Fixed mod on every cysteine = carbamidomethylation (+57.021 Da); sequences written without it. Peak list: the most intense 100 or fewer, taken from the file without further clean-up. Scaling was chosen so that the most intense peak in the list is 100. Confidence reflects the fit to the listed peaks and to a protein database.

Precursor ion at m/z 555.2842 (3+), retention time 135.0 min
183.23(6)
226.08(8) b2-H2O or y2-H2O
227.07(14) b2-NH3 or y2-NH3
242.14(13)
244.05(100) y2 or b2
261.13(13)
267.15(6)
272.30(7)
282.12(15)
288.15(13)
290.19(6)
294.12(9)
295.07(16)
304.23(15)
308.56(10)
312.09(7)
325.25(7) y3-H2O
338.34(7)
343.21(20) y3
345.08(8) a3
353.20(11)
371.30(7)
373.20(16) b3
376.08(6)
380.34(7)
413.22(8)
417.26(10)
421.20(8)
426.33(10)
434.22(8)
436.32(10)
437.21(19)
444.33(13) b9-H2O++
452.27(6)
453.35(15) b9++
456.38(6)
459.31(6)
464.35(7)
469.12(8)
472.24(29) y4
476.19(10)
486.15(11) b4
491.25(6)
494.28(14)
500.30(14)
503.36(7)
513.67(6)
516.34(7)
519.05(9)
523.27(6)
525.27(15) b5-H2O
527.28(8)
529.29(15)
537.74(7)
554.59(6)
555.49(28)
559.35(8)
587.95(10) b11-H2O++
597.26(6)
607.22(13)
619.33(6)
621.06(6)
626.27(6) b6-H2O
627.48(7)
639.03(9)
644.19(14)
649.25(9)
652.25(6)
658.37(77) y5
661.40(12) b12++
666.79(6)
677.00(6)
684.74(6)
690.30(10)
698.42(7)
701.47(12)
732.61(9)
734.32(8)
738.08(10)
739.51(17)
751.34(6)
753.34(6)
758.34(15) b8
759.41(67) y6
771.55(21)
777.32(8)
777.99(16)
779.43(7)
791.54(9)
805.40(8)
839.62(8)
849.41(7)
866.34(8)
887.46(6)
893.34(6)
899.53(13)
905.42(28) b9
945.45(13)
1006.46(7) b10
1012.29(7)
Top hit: KDELGTGGFTWEVPK
Reliability: 0.99
Mods: none
Chemical formula: C76H114N18O24
Precursor mass error: +3.3 ppm
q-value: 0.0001
Neutral mass: 1662.831 Da

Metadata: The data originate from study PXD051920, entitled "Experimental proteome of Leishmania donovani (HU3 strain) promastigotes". Origin (species): Leishmania donovani. Sample conditions: strain: HU3; material: promastigote cells; time: mid-logarithmic growth phase; medium: RPMI with 10% fetal bovine serum and hemin. The digest was prepared with trypsin. Mass spectrometer used: LTQ Orbitrap Velos. Fragment masses are of low resolution, good to about 0.5 m/z.